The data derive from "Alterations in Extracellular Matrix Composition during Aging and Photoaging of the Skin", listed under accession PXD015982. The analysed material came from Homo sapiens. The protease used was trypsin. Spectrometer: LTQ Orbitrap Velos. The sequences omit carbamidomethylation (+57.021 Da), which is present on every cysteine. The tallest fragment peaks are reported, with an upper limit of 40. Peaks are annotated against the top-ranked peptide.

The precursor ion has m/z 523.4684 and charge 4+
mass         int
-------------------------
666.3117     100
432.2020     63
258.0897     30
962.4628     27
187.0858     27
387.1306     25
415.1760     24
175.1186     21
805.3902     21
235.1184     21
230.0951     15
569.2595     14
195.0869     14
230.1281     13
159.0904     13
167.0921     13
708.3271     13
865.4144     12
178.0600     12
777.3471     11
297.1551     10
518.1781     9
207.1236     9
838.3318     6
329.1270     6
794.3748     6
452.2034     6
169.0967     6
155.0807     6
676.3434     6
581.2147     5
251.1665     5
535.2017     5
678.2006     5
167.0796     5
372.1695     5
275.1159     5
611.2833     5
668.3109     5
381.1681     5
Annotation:
ion	m/z
immonium W	159.0904
GH-CO internal	167.0921
PA internal	169.0967
y1	175.1186
GH internal	195.0869
HP-CO internal	207.1236
PC-CO internal	230.0951
a2	230.1281
HP internal	235.1184
PC internal	258.0897
PAQ internal	297.1551
CPA internal	329.1270
WGH internal	381.1681
PCE internal	387.1306
y3-NH3	415.1760
y3	432.2020
b4	452.2034
y4	569.2595
y5	666.3117
PCEMC internal	678.2006
y6-NH3	777.3471
y6	794.3748
b7	838.3318
y7	865.4144
y8	962.4628
Potential peptides:
1. AWGHPCEMCPAQPHPCR	99%
Molecular formula: C87H127N29O24S4 | Share of listed intensity explained: 78% | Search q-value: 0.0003 | From protein: Fibrillin-1 (FBN1, P35555) | Neutral mass: 2089.844 Da | Order taken from the database: A1-H4, P5-E7, M8-C9, P15-C16